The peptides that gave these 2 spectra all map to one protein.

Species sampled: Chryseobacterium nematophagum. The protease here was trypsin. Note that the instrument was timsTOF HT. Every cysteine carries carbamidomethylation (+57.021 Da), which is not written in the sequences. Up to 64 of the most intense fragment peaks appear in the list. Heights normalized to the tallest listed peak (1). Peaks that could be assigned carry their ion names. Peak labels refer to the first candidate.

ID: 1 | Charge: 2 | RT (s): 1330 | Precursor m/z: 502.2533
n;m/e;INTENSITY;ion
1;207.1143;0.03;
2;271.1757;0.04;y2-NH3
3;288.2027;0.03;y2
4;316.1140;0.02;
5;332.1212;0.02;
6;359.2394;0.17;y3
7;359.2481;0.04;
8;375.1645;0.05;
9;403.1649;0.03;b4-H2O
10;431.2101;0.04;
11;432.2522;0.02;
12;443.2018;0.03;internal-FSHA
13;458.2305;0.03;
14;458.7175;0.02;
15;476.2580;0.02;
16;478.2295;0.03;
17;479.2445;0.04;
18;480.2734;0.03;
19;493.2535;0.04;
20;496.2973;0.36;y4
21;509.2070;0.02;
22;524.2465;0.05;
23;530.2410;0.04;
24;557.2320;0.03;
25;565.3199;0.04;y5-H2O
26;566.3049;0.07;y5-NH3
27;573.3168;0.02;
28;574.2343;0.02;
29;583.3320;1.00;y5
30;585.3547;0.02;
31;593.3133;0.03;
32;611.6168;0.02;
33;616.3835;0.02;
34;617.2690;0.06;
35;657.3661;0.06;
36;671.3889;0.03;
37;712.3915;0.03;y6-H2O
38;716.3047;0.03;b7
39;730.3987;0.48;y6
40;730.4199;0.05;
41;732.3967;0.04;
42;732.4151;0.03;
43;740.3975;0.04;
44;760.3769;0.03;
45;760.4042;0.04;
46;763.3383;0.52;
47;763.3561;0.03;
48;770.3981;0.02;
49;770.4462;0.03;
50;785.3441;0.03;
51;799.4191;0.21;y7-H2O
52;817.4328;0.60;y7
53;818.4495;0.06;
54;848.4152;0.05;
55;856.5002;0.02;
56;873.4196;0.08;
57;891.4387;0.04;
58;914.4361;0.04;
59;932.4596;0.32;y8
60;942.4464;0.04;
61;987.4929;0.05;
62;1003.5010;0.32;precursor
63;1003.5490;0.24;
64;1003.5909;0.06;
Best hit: ADSFSHALR
Confidence: 0.99

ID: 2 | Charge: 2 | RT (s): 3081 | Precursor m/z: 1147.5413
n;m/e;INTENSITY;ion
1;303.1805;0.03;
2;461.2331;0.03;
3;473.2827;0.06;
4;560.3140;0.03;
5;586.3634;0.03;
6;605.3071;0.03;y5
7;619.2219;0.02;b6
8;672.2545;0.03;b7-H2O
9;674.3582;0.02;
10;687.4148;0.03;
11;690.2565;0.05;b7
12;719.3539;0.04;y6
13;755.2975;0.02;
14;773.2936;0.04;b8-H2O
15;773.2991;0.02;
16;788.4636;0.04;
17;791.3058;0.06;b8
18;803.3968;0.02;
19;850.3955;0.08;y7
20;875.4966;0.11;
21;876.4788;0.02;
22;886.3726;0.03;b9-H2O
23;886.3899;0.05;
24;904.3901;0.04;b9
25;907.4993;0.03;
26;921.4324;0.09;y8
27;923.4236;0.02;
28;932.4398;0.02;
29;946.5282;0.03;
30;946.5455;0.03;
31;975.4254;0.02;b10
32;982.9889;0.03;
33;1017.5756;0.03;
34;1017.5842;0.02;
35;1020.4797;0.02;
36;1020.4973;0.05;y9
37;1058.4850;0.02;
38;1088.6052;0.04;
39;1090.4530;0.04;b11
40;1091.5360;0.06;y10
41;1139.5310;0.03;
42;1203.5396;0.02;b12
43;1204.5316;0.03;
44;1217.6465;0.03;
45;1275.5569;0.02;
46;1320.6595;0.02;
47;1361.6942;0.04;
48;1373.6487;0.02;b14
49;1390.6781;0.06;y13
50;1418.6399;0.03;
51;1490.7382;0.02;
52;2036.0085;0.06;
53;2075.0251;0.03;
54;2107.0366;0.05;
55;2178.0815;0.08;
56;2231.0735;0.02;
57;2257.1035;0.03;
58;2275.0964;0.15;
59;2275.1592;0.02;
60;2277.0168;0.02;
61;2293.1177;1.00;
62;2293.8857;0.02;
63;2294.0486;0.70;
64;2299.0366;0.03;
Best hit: SGETEDATIADLAVAMNCGQIK
Confidence: 0.99

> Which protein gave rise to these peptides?
Enolase (eno, A0A3M7TCH9).

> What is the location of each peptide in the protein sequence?
ADSFSHALR (171-179), SGETEDATIADLAVAMNCGQIK (370-391).

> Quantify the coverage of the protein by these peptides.
In residues: 31 of 430, or 7%.